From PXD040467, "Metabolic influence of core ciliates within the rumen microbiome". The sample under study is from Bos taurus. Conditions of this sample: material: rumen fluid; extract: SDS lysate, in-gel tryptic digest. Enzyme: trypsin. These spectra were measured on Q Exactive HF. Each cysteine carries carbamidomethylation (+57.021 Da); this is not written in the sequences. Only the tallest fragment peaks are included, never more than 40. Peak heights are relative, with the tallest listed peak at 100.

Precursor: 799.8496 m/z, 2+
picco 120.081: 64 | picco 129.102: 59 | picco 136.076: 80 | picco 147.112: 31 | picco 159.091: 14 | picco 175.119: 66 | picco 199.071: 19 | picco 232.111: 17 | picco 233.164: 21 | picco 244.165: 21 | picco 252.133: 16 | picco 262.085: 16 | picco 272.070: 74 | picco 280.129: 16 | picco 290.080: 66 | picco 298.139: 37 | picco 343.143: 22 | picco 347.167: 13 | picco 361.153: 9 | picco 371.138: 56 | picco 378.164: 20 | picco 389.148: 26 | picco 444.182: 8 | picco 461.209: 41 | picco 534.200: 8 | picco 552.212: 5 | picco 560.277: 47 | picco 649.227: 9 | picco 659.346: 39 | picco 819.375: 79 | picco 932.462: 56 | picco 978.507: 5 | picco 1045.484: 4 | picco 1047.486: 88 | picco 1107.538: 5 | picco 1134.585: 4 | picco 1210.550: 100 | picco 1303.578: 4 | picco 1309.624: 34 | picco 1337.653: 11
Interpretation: ECVYDLCVVNGDR
Confidence in the match: 99%
Precursor error: -1.1 ppm; Bonds covered: 10 of 12; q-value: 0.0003; Protein: Fc gamma binding protein (FCGBP, A0AAA9SGY6); Location: 698-710; Organism: Bos taurus; Precursor neutral mass: 1597.685 Da
Matched peaks: 136.076 = immonium Y; 175.119 = y1; 262.085 = a2; 272.070 = b2-H2O; 290.080 = b2; 347.167 = y3; 361.153 = a3; 371.138 = b3-H2O; 378.164 = int VYD; 389.148 = b3; 444.182 = y4-NH3; 461.209 = y4; 534.200 = b4-H2O; 552.212 = b4; 560.277 = y5; 649.227 = b5-H2O; 659.346 = y6; 819.375 = y7; 932.462 = y8; 1047.486 = y9; 1210.550 = y10; 1309.624 = y11